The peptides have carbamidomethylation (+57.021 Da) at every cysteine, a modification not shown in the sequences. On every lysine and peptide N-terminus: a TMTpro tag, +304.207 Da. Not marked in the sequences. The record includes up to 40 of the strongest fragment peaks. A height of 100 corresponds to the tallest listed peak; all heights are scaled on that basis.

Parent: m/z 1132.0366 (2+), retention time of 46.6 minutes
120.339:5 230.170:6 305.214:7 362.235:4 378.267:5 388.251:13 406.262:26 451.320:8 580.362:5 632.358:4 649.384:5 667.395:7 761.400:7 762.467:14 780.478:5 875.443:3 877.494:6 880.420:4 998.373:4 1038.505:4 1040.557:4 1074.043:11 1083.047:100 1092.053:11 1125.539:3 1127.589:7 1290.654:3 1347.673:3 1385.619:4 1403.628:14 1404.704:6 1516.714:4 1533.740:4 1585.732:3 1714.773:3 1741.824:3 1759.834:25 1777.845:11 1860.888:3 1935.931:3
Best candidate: TPEEGGYSYDIS[Phospho]EK
Confidence: 99%
Mods: phosphorylation on S12
Formula: C84[13C]14H150N17[15N]4O37P
Backbone bonds with an ion: 10 of 13
From protein: Microtubule-associated protein 1B (MAP1B, P46821)
Position in protein: 1949-1962
Taxon: Homo sapiens
Observed mass: 2262.059 Da
Order not shown by the fragments: P2-E3, Y9-D10
Explained peaks: 305.214 = tag ion, 378.267 = a1, 406.262 = b1, 451.320 = y1, 580.362 = y2, 632.358 = b3, 649.384 = y3-H3PO4, 761.400 = b4, 762.467 = y4-H3PO4, 875.443 = b6, 877.494 = y5-H3PO4, 880.420 = y13-H3PO4^2+, 1038.505 = b7, 1040.557 = y6-H3PO4, 1083.047 = p-H3PO4^2+, 1125.539 = b8, 1127.589 = y7-H3PO4, 1290.654 = y8-H3PO4, 1347.673 = y9-H3PO4, 1385.619 = b10-H2O, 1403.628 = b10, 1404.704 = y10-H3PO4, 1516.714 = b11, 1533.740 = y11-H3PO4, 1585.732 = b12-H3PO4, 1714.773 = b13-H3PO4, 1759.834 = y13-H3PO4

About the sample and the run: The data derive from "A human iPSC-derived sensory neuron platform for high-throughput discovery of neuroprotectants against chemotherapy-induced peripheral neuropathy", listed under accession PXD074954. In terms of species, the sample is from Homo sapiens. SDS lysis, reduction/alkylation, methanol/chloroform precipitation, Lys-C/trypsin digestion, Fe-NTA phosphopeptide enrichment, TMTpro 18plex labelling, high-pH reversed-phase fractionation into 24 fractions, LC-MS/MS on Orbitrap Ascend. Recorded for this sample: run type: fraction series; extract: Fe-NTA phosphopeptide enrichment; fraction: 9. Protein cleavage by trypsin. The spectra come from Orbitrap Ascend, and fragmentation was by HCD.